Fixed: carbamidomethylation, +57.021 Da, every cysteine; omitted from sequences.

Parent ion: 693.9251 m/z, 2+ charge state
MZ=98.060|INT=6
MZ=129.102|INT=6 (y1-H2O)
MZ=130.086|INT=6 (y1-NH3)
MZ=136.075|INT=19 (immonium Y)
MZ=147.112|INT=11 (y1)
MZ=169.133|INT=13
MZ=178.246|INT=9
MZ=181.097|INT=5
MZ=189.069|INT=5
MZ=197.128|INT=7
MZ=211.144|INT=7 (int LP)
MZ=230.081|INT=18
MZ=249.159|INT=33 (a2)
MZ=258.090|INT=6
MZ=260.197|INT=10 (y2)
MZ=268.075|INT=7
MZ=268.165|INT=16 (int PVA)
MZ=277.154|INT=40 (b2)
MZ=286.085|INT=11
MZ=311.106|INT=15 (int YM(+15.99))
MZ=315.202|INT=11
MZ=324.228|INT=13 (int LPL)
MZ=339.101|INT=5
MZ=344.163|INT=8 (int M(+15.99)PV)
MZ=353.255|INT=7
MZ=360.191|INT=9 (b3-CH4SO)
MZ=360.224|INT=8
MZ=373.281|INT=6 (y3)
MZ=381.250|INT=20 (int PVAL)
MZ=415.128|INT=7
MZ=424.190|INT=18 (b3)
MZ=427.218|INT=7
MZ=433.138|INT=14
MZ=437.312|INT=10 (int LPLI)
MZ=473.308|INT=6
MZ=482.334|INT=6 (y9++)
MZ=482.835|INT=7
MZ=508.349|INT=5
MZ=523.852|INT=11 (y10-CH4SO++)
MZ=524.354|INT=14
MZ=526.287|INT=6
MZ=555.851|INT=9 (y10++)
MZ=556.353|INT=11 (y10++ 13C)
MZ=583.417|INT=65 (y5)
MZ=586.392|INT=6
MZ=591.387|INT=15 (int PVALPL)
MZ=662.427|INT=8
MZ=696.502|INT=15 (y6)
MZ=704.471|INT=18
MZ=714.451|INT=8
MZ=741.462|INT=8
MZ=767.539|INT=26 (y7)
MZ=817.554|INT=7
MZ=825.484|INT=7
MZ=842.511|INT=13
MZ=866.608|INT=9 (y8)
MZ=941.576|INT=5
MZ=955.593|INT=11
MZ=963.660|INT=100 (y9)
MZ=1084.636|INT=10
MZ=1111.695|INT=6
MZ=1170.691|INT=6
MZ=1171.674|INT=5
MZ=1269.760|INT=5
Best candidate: IYM(+15.99)PVALPLIIK [99%]
Modified residues: oxidation on M3
Calculated mass: 1385.8356 Da
Cleavages seen: 9 of 11
Stretches of unproven order: I1-Y2, P8-L9
Likely co-fragmented peptide: VPTLDVSVVDLTVNLAKPAK, 3+, precursor 693.74. Ions: 197.128: b2; 315.202: y3; 526.287: b5; 741.462: y7; 941.576: y9

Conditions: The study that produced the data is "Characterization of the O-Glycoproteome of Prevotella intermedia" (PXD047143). organism=Prevotella intermedia ATCC 25611 = DSM 20706. Experimental condition: strain: ATCC 25611. Protein cleavage by trypsin. These spectra were measured on Orbitrap Fusion Lumos.